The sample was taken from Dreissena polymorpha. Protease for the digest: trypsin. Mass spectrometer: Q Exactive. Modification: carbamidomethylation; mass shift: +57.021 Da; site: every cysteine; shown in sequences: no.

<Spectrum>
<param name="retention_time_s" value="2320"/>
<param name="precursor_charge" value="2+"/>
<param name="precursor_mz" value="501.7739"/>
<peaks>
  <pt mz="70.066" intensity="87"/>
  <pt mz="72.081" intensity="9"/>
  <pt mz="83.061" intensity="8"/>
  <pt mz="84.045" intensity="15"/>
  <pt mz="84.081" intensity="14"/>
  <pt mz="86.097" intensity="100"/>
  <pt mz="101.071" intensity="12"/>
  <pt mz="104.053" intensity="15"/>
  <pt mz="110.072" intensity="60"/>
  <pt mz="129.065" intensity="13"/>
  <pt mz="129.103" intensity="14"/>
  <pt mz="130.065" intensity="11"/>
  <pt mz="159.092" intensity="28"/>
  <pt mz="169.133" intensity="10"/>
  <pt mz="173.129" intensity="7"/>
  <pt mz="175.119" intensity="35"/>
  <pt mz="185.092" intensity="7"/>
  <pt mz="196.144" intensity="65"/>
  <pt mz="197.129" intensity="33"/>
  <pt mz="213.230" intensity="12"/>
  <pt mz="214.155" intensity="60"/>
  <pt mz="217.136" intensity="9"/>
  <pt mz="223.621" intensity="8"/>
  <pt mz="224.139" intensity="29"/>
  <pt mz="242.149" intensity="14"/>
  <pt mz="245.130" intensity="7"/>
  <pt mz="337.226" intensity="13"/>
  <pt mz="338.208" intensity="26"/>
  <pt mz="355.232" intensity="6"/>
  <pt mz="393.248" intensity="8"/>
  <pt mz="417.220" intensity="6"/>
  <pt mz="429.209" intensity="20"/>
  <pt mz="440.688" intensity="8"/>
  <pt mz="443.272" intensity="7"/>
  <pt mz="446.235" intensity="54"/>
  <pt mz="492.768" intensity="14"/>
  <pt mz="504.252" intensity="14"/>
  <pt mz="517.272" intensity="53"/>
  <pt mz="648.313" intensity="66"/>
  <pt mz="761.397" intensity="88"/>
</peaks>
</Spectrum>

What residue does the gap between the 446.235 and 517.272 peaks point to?
The two peaks differ by 71.037; this matches alanine (A), residue mass 71.037.

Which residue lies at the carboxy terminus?
Residue: arginine (R).

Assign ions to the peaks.
175.119,y1
446.235,y4
223.621,y4^2
517.272,y5
648.313,y6
761.397,y7
242.149,b2
355.232,b3
429.209,y4-NH3
224.139,b2-H2O
337.226,b3-H2O
338.208,b3-NH3
101.071,a1
214.155,a2
492.768,prec-H2O^2
185.092,int(PS)
217.136,int(LM-CO)
245.130,int(LM)
70.066,imm(P)
84.045,imm(Q-NH3)
86.097,imm(L/I)
104.053,imm(M)

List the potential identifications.
QILMAPSSR
Match probability: 99%
Competing matches: none in contention

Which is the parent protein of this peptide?
Uncharacterized protein (DPMN_171593, A0A9D4E1G3), residues 183 to 191.

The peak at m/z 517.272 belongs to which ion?
You are looking at y5 at m/z 517.272, which corresponds to the last 5 residues (APSSR), charge 1+.